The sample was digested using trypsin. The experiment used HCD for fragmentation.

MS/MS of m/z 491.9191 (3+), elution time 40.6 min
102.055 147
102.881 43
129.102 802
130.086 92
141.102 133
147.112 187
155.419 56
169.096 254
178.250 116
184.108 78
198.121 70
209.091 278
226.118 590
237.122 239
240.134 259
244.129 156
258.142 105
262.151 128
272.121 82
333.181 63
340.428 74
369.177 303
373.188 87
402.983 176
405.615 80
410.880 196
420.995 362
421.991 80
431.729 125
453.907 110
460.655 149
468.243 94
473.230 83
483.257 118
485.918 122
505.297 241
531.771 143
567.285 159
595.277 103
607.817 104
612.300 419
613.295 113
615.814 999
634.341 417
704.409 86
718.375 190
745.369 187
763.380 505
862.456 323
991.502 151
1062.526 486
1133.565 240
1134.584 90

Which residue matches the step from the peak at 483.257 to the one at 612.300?
The residue matching the gap of 129.043 is glutamate (E), residue mass 129.043.

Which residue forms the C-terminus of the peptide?
K (lysine).

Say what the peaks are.
147.11: y1
505.30: y4
634.34: y5
763.38: y6
862.46: y7
431.73: y7(2+)
991.50: y8
1062.53: y9
531.77: y9(2+)
1133.57: y10
567.29: y10(2+)
615.81: y11(2+)
410.88: y11(3+)
244.13: b2
483.26: b5
612.30: b6
129.10: y1-18
130.09: y1-17
258.14: y2-18
745.37: y6-18
373.19: y6-18(2+)
226.12: b2-18
595.28: b6-17
485.92: p-18(3+)
141.10: internal-PA-28
169.10: internal-PA
240.13: internal-PAA
369.18: internal-PAAE
468.24: internal-PAAEV
102.06: immonium E

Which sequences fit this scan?
DKPAAEVEETKEK
Confidence: near certain